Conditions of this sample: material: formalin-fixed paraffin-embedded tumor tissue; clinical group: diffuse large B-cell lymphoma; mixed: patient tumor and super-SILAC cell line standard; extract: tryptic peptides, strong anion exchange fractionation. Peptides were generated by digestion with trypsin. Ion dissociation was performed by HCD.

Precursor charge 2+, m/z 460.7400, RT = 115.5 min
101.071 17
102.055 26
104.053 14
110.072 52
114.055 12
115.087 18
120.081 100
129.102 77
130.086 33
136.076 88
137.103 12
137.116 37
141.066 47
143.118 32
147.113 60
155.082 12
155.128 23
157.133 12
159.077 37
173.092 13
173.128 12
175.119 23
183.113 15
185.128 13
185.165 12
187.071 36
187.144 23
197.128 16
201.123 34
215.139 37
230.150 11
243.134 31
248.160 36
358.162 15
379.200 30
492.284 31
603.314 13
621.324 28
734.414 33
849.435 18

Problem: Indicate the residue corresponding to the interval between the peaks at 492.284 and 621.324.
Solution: Here the gap is 129.040, a match for glutamate (E) with its residue mass of 129.043.

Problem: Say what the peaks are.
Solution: 147.113 is y1+ +K, 248.160 is y2+ +T, 379.200 is y3+ +M, 492.284 is y4+ +I, 621.324 is y5+ +E, 734.414 is y6+ +L, 849.435 is y7+ +N[Deamidated], 187.071 is b2+ +AN[Deamidated], 129.102 is y1-H2O+, 130.086 is y1-NH3+, 230.150 is y2-H2O+, 603.314 is y5-H2O+, 159.077 is a2+, 358.162 is internal N[Deamidated]LE, 102.055 is E immonium, 104.053 is M immonium

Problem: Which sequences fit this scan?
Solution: AN[Deamidated]LEIMTK, confident, 99%

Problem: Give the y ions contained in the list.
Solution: y1, y2, y3, y4, y5, y6 and y7.

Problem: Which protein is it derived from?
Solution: HLA class II histocompatibility antigen, DR alpha chain (HLA-DRA, P01903), residues 93 to 100.

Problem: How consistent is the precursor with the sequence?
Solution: Error in ppm: -3.3 (calculated m/z 460.7415).